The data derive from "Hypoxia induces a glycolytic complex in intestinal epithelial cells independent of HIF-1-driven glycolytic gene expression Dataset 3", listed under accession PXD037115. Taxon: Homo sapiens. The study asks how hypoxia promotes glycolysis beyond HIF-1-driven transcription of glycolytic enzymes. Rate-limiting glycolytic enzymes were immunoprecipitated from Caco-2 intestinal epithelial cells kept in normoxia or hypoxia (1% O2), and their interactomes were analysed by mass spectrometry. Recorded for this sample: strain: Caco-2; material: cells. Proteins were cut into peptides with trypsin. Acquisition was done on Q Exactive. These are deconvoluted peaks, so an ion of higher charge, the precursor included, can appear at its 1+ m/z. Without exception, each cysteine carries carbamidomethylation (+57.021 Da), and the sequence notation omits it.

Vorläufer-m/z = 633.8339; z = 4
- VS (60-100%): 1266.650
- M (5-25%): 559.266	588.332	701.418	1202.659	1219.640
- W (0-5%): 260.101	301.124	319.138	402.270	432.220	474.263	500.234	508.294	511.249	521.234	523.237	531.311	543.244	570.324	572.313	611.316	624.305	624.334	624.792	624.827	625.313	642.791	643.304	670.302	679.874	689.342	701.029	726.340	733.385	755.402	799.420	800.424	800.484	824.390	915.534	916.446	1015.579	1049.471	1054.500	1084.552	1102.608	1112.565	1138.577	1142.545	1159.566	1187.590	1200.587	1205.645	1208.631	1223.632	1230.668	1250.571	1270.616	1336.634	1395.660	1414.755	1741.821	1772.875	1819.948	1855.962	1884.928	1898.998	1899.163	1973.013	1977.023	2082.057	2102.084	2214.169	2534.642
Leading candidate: NGFIQSLKDDPSQSTNVLGEAK(prop)K - good
Theoretical neutral mass: 2531.2867 Da
Mass error: +7.8 ppm
Bonds covered: 13 of 22
Source protein: Immunoglobulin G-binding protein A (spa, P38507)
Residues: 123-145
Species: Staphylococcus aureus
Neutral mass: 2531.306 Da
Residues whose order the peaks leave open: N1-F3, S6-L7, K8-D10, P11-S12, T15-N16, A21-K23
Peaks accounted for:
- y3, 402.270
- y4, 531.311
- y5, 588.332
- y6, 701.418
- y7, 800.484
- y9, 1015.579
- y9++, 508.294
- y10, 1102.608
- y11, 1230.668
- y13, 1414.755
- y16, 1772.875
- y18, 1973.013
- y19+++, 701.029
- y20, 2214.169
- b3, 319.138
- b4, 432.220
- b17++, 916.446
- y5-H2O, 570.324
- b3-H2O, 301.124
- b12-NH3++, 643.304
- p++, 1266.650